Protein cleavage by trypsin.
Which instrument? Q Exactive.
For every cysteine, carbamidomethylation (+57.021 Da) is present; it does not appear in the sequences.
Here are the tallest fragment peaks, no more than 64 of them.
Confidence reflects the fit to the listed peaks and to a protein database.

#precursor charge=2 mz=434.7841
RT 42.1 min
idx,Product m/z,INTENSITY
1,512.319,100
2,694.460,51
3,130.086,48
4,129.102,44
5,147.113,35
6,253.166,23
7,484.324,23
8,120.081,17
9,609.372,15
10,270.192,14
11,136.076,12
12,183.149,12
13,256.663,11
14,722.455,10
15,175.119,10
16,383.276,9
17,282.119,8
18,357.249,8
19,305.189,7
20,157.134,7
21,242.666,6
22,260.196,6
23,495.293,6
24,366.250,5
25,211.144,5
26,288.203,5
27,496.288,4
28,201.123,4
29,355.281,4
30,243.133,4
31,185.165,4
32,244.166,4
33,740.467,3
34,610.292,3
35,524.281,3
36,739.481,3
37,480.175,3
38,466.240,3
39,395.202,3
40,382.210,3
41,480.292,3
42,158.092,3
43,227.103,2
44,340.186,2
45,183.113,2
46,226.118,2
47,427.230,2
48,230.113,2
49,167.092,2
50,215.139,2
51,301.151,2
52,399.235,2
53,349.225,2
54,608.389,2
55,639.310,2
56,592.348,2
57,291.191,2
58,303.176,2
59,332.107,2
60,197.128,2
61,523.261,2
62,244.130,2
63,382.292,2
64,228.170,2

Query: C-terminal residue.
Lysine, K.

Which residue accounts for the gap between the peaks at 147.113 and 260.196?
Measured gap 113.083 versus residue mass 113.084: a match to leucine or isoleucine (L/I).

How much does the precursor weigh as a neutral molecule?
Mass (neutral) 867.554 Da, computed as (m/z − 1.00728) × 2.

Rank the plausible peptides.
- LRLEPLK - 90%

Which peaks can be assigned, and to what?
* 512.32 = b4
* 694.46 = a6
* 130.09 = y1-17
* 129.10 = y1-18
* 147.11 = y1
* 253.17 = b2-17
* 484.32 = a4
* 609.37 = b5
* 270.19 = b2
* 183.15 = int PL-28
* 256.66 = b4^2+
* 722.46 = b6
* 383.28 = b3
* 357.25 = y3
* 305.19 = b5^2+
* 260.20 = y2
* 495.29 = b4-17
* 366.25 = b3-17
* 211.14 = int PL
* 496.29 = int RLEP
* 355.28 = a3
* 243.13 = int LE
* 227.10 = int EP
* 340.19 = int LEP
* 215.14 = int LE-28
* 399.24 = int RLE
* 592.35 = b5-17